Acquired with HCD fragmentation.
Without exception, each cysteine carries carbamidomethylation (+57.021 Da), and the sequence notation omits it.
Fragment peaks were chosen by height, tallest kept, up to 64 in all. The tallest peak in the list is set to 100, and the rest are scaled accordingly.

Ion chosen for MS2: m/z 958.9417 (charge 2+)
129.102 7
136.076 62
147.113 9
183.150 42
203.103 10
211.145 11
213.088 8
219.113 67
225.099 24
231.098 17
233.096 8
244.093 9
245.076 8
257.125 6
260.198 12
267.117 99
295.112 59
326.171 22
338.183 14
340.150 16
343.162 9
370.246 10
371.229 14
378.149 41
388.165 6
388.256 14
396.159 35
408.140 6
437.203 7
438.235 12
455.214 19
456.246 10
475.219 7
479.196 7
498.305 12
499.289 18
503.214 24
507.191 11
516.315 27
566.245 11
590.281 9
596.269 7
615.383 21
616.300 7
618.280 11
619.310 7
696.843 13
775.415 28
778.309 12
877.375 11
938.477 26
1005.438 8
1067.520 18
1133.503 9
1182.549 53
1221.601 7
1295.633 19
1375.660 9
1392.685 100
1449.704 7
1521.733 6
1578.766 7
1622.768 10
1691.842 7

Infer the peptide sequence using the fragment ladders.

The neutral mass calculated from the precursor m/z 958.9417 and charge 2+ is 1915.869 Da.

With water plus a proton (19.018) as the starting point, the y ladder from the C-terminus reads:
y1 147.113: +128.095 = K
y2 260.198: +113.085 = L/I
y3 388.256: +128.058 = Q
y4 516.315: +128.059 = Q
y5 615.383: +99.068 = V
y6 775.415: +160.032 = C(+57.02)
y7 938.477: +163.062 = Y
y8 1067.520: +129.043 = E
y9 1182.549: +115.029 = D
y10 1295.633: +113.084 = L/I
y11 1392.685: +97.052 = P
y12 1521.733: +129.048 = E
y13 1622.768: +101.035 = T
Last y ion to MH+: 294.11 = tentatively F + M(+15.99), or M + Y, order unknown

Starting from a proton (1.007), the b series reads from the N-terminus:
b2 295.112: +294.105 = tentatively F + M(+15.99), or M + Y, order unknown
b3 396.159: +101.047 = T

Partial sequence: (294.105 Da)TEPLDEYCVQQLK. L is written for L/I.

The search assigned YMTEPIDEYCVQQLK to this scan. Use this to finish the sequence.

YM accounts for the 294.105 gap (calc. 294.104).
Whole peptide: calculated 1915.870 Da, measured 1915.869.

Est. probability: 99%
Explained peaks: y1-H2O = 129.10 | Y immonium = 136.08 | y1 = 147.11 | PI-CO internal = 183.15 | TE-CO internal = 203.10 | PI internal = 211.15 | TE-H2O internal = 213.09 | TE internal = 231.10 | MT internal = 233.10 | DE internal = 245.08 | QQ internal = 257.13 | y2 = 260.20 | a2 = 267.12 | b2 = 295.11 | PID internal = 326.17 | y3-H2O = 370.25 | y3-NH3 = 371.23 | b3-H2O = 378.15 | CVQ internal = 388.17 | y3 = 388.26 | b3 = 396.16 | DEY internal = 408.14 | EPID internal = 455.21 | y4-H2O = 498.31 | y4-NH3 = 499.29 | b4-H2O = 507.19 | y4 = 516.32 | y5 = 615.38 | PIDEY internal = 618.28 | y11 2+ = 696.84 | y6 = 775.42 | PIDEYC internal = 778.31 | y7 = 938.48 | y8 = 1067.52 | y9 = 1182.55 | y10 = 1295.63 | y11-NH3 = 1375.66 | y11 = 1392.69 | y12 = 1521.73 | y13 = 1622.77